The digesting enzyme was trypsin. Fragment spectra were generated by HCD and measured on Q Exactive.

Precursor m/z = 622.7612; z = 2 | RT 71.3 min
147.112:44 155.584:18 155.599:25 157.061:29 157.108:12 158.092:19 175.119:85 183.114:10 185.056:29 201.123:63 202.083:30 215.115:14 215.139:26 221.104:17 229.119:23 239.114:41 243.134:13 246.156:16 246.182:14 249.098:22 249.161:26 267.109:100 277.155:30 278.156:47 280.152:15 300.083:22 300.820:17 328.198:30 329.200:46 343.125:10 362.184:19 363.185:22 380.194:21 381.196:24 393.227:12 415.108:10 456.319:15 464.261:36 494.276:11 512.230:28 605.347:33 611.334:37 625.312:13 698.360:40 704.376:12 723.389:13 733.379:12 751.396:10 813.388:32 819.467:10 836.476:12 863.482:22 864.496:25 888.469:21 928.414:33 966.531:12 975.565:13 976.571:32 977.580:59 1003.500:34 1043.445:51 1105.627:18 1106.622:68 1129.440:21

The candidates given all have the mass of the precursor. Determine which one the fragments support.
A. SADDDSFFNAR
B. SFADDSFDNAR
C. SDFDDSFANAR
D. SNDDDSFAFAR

Pick D, SNDDDSFAFAR. Matched b and y ions per candidate: 2 for A, 2 for B, 2 for C and 10 for D.

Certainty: 99%
Explained peaks: 157.108 = y1-H2O+, 158.092 = y1-NH3+, 175.119 = y1+, 185.056 = b2-NH3+, 202.083 = b2+, 246.156 = y2+, 300.083 = b3-NH3+, 393.227 = y3+, 415.108 = b4-NH3+, 464.261 = y4+, 611.334 = y5+, 698.360 = y6+, 813.388 = y7+, 928.414 = y8+, 1043.445 = y9+